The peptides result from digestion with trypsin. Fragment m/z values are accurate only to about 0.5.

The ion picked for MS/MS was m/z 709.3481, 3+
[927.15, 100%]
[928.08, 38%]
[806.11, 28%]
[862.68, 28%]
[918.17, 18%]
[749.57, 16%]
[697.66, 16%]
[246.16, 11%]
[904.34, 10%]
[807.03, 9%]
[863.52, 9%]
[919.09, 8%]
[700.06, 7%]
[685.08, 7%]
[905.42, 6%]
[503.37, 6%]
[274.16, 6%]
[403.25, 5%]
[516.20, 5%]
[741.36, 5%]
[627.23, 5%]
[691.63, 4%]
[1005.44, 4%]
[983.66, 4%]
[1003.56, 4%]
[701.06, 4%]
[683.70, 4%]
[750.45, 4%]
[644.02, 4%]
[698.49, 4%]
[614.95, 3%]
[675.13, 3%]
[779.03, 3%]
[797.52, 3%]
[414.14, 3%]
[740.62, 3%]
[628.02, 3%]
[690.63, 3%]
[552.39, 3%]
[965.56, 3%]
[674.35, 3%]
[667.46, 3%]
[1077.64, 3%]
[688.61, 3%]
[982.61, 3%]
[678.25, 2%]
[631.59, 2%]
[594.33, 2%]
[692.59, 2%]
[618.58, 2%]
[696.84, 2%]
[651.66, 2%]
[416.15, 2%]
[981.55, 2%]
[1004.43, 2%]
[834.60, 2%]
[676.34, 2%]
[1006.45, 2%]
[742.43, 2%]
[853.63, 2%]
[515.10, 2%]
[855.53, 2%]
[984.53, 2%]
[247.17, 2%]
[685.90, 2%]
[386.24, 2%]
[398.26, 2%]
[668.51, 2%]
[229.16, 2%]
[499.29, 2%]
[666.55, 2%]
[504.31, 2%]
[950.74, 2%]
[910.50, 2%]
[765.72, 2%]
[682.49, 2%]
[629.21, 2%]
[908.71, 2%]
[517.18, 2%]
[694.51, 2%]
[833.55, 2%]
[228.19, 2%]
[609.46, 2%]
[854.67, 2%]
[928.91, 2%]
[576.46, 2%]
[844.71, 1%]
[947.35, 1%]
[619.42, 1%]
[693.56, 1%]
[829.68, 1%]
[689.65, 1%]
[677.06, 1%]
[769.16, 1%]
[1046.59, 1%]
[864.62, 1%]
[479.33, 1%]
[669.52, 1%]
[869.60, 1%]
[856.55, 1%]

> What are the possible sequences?
1. C[Carbamidomethyl]IELIEDLTEDKDNYKK - confident

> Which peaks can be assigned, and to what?
a2 246.16, b2 274.16, b3 403.25, b4 516.20, b4 13C 517.18, y4 552.39, y5 667.46, y11(2+) 685.08, y12(2+) 749.57, y13(2+) 806.11, y14(2+) 862.68, y15-H2O(2+) or b15-NH3(2+) 918.17, y15(2+) 927.15, y16(2+) 983.66

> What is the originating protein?
Histidine kinase/HSP90-like ATPase domain-containing protein (A0A8W8HTP1), residues 432 to 448; it is shared, with other genes numbering 7.

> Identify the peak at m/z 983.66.
The ion y16(2+) gives the peak at m/z 983.66; it corresponds to the last 16 residues (IELIEDLTEDKDNYKK), charge 2+.

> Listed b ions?
b2, b3 and b4.